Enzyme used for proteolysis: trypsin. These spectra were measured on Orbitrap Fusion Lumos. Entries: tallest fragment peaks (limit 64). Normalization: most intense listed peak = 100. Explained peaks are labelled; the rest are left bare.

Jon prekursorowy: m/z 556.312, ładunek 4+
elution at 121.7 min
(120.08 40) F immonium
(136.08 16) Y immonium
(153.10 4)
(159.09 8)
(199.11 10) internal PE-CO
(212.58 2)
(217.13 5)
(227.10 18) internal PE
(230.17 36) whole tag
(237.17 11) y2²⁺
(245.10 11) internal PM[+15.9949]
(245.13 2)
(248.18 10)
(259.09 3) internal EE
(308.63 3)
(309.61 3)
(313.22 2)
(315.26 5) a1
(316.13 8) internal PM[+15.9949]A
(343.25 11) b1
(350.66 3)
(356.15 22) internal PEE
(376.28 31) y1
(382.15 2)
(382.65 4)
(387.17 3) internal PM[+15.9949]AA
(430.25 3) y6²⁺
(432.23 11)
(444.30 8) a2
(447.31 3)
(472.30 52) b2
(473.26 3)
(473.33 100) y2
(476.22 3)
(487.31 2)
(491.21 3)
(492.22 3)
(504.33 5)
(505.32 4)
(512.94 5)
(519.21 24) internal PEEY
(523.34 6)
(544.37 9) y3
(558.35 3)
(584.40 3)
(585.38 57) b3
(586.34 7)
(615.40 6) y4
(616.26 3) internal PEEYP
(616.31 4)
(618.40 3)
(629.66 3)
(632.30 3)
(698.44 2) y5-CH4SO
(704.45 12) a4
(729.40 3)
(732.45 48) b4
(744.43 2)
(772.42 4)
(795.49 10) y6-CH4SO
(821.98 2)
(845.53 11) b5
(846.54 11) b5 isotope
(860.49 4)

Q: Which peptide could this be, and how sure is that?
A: [+229.1629]-LELFLPEEYPM[+15.9949]AAPK[+229.1629], confident

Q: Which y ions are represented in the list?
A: y1, y2, y3, y4 and y6.